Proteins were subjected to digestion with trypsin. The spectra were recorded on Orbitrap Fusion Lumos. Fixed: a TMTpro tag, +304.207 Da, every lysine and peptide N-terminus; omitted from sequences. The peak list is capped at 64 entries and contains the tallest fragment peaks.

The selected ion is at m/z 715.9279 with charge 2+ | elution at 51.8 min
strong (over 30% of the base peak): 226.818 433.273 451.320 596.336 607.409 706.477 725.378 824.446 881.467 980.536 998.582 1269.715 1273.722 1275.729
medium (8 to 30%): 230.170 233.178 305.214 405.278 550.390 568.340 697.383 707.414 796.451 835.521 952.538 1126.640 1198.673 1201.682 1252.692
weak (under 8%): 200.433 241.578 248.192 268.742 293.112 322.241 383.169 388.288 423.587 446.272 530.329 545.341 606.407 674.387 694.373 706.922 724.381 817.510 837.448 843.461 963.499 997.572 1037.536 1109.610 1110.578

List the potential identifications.
1. QYEVGVK (0.99)

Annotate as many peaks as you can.
293.112: int. YE, 305.214: intact tag, 405.278: a1, 433.273: b1, 451.320: y1, 550.390: y2, 568.340: a2, 596.336: b2, 607.409: y3, 697.383: a3, 706.477: y4, 706.922: prec-18^2+, 707.414: prec-17^2+, 725.378: b3, 796.451: a4, 817.510: y5-18, 824.446: b4, 835.521: y5, 881.467: b5, 952.538: a6, 980.536: b6, 998.582: y6

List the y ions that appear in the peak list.
y1, y2, y3, y4, y5 and y6.

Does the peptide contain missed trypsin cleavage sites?
None present.

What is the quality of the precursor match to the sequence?
The m/z should be 715.9286 in theory, so the error is -1.0 ppm.

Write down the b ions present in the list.
b1, b2, b3, b4, b5 and b6.